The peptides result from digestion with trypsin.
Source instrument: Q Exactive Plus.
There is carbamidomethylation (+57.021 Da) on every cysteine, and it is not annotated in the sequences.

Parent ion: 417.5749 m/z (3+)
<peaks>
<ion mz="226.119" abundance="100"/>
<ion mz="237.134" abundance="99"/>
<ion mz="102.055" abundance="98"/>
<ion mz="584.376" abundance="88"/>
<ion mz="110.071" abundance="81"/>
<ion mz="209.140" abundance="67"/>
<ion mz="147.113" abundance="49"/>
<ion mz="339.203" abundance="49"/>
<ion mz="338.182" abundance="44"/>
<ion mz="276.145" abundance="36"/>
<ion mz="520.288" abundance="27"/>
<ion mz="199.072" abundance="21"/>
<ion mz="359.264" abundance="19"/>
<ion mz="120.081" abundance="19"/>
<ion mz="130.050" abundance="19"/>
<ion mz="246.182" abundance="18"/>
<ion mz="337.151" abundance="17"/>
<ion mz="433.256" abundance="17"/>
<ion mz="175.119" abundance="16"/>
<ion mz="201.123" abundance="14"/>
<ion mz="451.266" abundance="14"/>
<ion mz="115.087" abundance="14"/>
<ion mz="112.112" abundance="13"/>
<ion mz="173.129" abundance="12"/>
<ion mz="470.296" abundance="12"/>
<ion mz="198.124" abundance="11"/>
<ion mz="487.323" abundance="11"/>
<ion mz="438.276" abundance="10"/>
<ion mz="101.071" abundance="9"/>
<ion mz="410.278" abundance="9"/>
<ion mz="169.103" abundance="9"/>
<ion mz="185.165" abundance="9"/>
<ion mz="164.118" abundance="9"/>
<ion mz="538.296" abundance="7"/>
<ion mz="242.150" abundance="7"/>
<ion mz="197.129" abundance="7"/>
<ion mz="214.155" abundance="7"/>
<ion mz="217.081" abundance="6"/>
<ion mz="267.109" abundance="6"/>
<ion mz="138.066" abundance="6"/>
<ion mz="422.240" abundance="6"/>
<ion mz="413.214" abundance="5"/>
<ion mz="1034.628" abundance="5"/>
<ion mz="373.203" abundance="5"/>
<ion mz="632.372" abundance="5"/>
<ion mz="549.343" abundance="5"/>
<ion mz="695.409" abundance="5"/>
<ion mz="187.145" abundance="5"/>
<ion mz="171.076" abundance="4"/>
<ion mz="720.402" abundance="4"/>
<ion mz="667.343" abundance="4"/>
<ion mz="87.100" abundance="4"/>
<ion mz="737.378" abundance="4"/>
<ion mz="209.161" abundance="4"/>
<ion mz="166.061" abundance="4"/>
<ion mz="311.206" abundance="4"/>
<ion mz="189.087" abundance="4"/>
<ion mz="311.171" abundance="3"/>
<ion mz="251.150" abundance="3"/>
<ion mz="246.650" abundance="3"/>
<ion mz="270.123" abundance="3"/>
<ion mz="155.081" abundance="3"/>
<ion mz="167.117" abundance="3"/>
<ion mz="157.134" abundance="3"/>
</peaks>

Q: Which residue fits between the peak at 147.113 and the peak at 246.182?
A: The distance between the peaks is 99.069, which fits the residue mass of valine (V), 99.068.

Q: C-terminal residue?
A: K (lysine).

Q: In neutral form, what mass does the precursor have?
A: Neutral mass: 1249.703 Da; formula: (m/z − 1.00728) × 3.

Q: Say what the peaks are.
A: {"101.071": "imm Q", "102.055": "imm E", "110.071": "imm H", "147.113": "y1", "173.129": "int(VT-CO)", "189.087": "int(SE-CO)", "198.124": "int(PQ-CO)", "199.072": "int(SE-H2O)", "201.123": "int(VT)", "209.140": "a2", "214.155": "int(QI-CO)", "217.081": "int(SE)", "226.119": "int(PQ)", "237.134": "b2", "242.150": "int(QI)", "246.182": "y2", "338.182": "b3", "339.203": "int(PQI)", "359.264": "y3", "433.256": "b4-H2O", "451.266": "b4", "470.296": "y4-NH3", "487.323": "y4", "520.288": "b5-H2O", "538.296": "b5", "584.376": "y5", "667.343": "b6", "695.409": "y6-H2O"}

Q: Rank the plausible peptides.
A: HVTLSEPQIVK, 99%

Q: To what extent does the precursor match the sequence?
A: The theoretical value, m/z 417.5750, yields a relative error of -0.1 ppm.

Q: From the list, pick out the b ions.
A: b2, b3, b4, b5 and b6.

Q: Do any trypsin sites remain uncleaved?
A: There are none.